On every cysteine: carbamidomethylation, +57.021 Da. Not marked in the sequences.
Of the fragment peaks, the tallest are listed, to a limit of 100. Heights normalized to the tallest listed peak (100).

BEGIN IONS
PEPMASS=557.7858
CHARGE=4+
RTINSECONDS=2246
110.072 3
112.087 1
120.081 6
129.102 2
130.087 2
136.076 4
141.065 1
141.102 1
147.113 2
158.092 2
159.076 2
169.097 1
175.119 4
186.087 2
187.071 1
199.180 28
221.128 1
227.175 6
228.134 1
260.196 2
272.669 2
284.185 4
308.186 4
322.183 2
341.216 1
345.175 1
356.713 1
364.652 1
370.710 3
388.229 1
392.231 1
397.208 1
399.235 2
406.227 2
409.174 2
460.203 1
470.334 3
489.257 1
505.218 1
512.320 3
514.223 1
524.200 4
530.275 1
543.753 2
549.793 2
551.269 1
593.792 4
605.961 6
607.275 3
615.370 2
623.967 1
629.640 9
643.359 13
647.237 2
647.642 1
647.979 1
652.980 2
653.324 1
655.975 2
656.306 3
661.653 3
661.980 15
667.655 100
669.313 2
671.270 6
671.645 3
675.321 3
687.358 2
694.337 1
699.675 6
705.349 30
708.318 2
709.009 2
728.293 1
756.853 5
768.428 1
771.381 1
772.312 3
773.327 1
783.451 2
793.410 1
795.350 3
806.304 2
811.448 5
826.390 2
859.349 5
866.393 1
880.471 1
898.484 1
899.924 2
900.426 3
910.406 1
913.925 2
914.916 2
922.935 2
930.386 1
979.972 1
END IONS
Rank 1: IINAFRYYGTSMHERVNR as its M+1 isotope
Confidence: good, 90%
PTMs: none
Formula: C98H151N31O27S
Calculated mass: 2226.1116 Da
Intensity explained: 59%
Cleavages seen: 11 of 17
Order not shown by the fragments: F5-R6, T10-E14, V16-N17
Explained peaks: immonium H (110.072); immonium R-NH3 (112.087); immonium F (120.081); immonium Y (136.076); internal GT-H2O (141.065); y1-NH3 (158.092); internal GT (159.076); y1 (175.119); internal NA (186.087); a2 (199.180); b2 (227.175); internal IN (228.134); y4++ (272.669); b3 (341.216); y3 (388.229); y6-NH3++ (397.208); internal YGTS (409.174); internal NAFR (489.257); b9++ (549.793); y10++ (593.792); y14+++ (605.961); y15+++ (629.640); y16+++ (667.655); y11++ (675.321); y17+++ (705.349); y12++ (756.853); y6-NH3 (793.410); y13-NH3++ (826.390); y14-NH3++ (899.924); y14-NH3++ isotope (900.426)

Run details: Material from Homo sapiens was analysed. Enzyme used for proteolysis: trypsin. Fragmentation was done with HCD.